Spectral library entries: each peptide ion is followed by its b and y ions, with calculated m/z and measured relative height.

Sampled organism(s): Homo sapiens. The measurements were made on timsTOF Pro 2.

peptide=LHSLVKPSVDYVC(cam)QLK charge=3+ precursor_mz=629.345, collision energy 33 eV
(251.1503,75) = b2 | (338.1823,56) = b3 | (388.2554,29) = y3 | (451.2664,61) = b4 | (463.2260,55) = y7²⁺ | (538.8086,32) = b10²⁺ | (548.2861,46) = y4 | (550.3348,26) = b5 | (604.8026,59) = y10²⁺ | (620.3402,55) = b11²⁺ |
(647.3545,45) = y5 | (678.4297,26) = b6 | (718.3843,51) = y12²⁺ | (749.8898,35) = b13²⁺ | (774.9263,61) = y13²⁺ | (810.4178,68) = y6 | (818.4424,100) = y14²⁺ | (886.9718,30) = y15²⁺ | (925.4448,10) = y7 | (1024.5132,45) = y8 |
(1111.5452,17) = y9 | (1208.5980,61) = y10

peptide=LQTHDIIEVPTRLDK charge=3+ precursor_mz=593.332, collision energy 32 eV
(242.1499,25) = b2 | (298.1454,20) = b5²⁺ | (365.2163,28) = y6²⁺ | (414.7505,23) = y7²⁺ | (475.7507,18) = b8²⁺ | (479.2718,20) = y8²⁺ | (480.2565,15) = b4 | (535.8138,15) = y9²⁺ | (595.2834,45) = b5 | (632.3726,12) = y5 |
(649.8694,9) = y11²⁺ | (708.3675,60) = b6 | (718.3988,12) = y12²⁺ | (729.4254,100) = y6 | (768.9227,28) = y13²⁺ | (816.4412,22) = b14²⁺ | (821.4516,16) = b7 | (828.4938,23) = y7 | (950.4942,21) = b8 | (957.5364,13) = y8 |
(1049.5626,7) = b9 | (1070.6205,17) = y9 | (1183.7045,7) = y10 | (1298.7314,11) = y11

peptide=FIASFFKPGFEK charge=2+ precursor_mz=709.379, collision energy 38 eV
(423.2238,59) = y3 | (577.2980,95) = y5 | (705.3930,100) = y6 | (841.4607,38) = b7 | (852.4614,37) = y7 | (995.5349,41) = b9 | (999.5298,31) = y8 | (1086.5619,63) = y9 | (1157.5990,24) = y10

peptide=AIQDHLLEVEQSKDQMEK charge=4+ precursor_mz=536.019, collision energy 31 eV
(407.1959,63) = y3 | (433.2078,80) = y7²⁺ | (535.2545,100) = y4 | (561.7584,62) = y9²⁺ | (565.2729,68) = b5 | (611.2926,56) = y10²⁺ | (638.8303,65) = b11²⁺ | (650.2814,82) = y5 | (682.3463,26) = b12²⁺ | (732.3560,11) = y12²⁺ |
(778.3763,63) = y6 | (788.8980,38) = y13²⁺ | (865.4084,80) = y7 | (920.4836,41) = b8 | (978.9702,52) = y16²⁺ | (993.4670,36) = y8 | (1122.5095,67) = y9 | (1148.5946,22) = b10

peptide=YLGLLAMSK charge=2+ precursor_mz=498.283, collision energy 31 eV
(234.1448,24) = y2 | (277.1547,2) = b2 | (334.1761,15) = b3 | (365.1853,25) = y3 | (436.2224,23) = y4 | (447.2602,20) = b4 | (549.3065,21) = y5 | (560.3442,7) = b5 | (662.3906,18) = y6 | (719.4120,100) = y7 |
(832.4961,14) = y8

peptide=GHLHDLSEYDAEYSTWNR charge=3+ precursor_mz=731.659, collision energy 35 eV
(280.6324,34) = b5²⁺ | (289.1619,43) = y2 | (308.1717,16) = b3 | (337.1745,30) = b6²⁺ | (380.6905,12) = b7²⁺ | (413.6957,27) = y6²⁺ | (445.2118,34) = b8²⁺ | (475.2412,100) = y3 | (513.7356,4) = y8²⁺ | (526.7434,40) = b9²⁺ |
(560.2576,9) = b5 | (576.2889,42) = y4 | (584.2569,54) = b10²⁺ | (619.7755,60) = b11²⁺ | (663.3209,73) = y5 | (673.3416,36) = b6 | (684.2968,30) = b12²⁺ | (760.3737,43) = b7 | (765.8284,43) = b13²⁺ | (826.3842,59) = y6 |
(874.8735,16) = y14²⁺ | (889.4163,39) = b8 | (955.4268,18) = y7 | (1009.9294,14) = b17²⁺ | (1026.4640,22) = y8 | (1052.4796,23) = b9 | (1141.4908,20) = y9 | (1167.5065,20) = b10 | (1238.5437,16) = b11 | (1304.5542,16) = y10 |
(1367.5862,19) = b12

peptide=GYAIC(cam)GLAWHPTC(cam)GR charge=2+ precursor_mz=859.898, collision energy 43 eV
(292.1292,39) = b3 | (392.1711,56) = y3 | (405.2133,47) = b4 | (493.2188,38) = y4 | (565.2439,12) = b5 | (590.2715,100) = y5 | (622.2654,23) = b6 | (727.3304,34) = y6 | (735.3494,51) = b7 | (806.3865,43) = b8 |
(913.4097,49) = y7 | (984.4468,31) = y8 | (992.4659,38) = b9 | (1097.5309,26) = y9 | (1129.5248,29) = b10 | (1154.5524,29) = y10 | (1314.5830,27) = y11

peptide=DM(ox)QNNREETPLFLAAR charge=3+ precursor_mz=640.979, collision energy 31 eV
(391.1282,52) = b3 | (394.2449,100) = y7²⁺ | (430.2773,33) = y4 | (444.7687,95) = y8²⁺ | (505.1711,79) = b4 | (517.2038,38) = b8²⁺ | (567.7277,78) = b9²⁺ | (577.3456,60) = y5 | (616.2540,60) = b10²⁺ | (672.7961,79) = b11²⁺ |
(690.4297,61) = y6 | (708.8834,56) = y12²⁺ | (775.3152,47) = b6 | (787.4825,69) = y7 | (829.9341,72) = y14²⁺ | (888.5302,30) = y8 | (1033.4004,37) = b8 | (1134.4480,44) = b9

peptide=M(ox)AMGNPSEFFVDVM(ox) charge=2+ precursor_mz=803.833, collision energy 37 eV
(265.1216,29) = y2 | (380.1486,100) = y3 | (479.2170,61) = y4 | (521.1847,40) = b5 | (626.2854,49) = y5 | (773.3538,53) = y6 | (834.3121,97) = b8 | (981.3805,55) = b9 | (1086.4812,34) = y9 | (1128.4489,93) = b10 |
(1227.5173,52) = b11 | (1342.5442,32) = b12

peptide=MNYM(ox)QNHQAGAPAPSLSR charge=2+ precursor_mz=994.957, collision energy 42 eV
(409.1540,99) = b3 | (559.3198,62) = y5 | (727.4097,100) = y7 | (1134.4456,51) = b9 | (1191.6229,66) = y12 | (1305.6658,57) = y13

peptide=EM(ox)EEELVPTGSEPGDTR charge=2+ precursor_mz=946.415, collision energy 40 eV
(276.1666,45) = y2 | (535.1705,41) = b4 | (545.2678,28) = y5 | (664.2131,30) = b5 | (761.3424,35) = y7 | (777.2971,56) = b6 | (818.3639,22) = y8 | (876.3655,41) = b7 | (1016.4644,100) = y10 | (1115.5327,19) = y11 |
(1347.5620,29) = b12